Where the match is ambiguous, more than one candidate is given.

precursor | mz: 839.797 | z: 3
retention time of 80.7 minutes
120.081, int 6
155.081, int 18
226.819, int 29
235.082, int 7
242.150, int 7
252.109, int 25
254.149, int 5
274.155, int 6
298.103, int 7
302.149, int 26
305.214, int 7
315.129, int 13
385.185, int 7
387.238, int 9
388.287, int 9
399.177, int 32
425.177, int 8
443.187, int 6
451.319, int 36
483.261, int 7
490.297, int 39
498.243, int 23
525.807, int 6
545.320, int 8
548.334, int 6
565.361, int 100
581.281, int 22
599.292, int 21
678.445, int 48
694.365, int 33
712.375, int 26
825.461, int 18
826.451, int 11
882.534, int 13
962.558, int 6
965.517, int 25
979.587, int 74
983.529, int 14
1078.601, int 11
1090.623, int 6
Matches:
1) NHFVTILGTIQGEQPGFINK(+304.21) | 99%
Elemental formula: C109[13C]7H182N28[15N]2O32; Intensity explained: 86%; Bond coverage: 12 of 19; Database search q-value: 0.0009
Marked peaks:
451.319: y1
565.361: y2
678.445: y3
882.534: y5
979.587: y6
490.297: y6++
252.109: b2
399.177: b3
498.243: b4
599.292: b5
712.375: b6
825.461: b7
983.529: b9
548.334: y2-NH3
962.558: y6-NH3
1090.623: y7-NH3
235.082: b2-NH3
581.281: b5-H2O
694.365: b6-H2O
965.517: b9-H2O
483.261: b9-H2O++
1078.601: b10-H2O
155.081: int(PG)
242.150: int(IQ)
302.149: int(PGF)
315.129: int(QGE)
443.187: int(QGEQ)
120.081: Imm-F
305.214: whole tag

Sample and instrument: For digestion, trypsin was used. MS used: Orbitrap Fusion Lumos.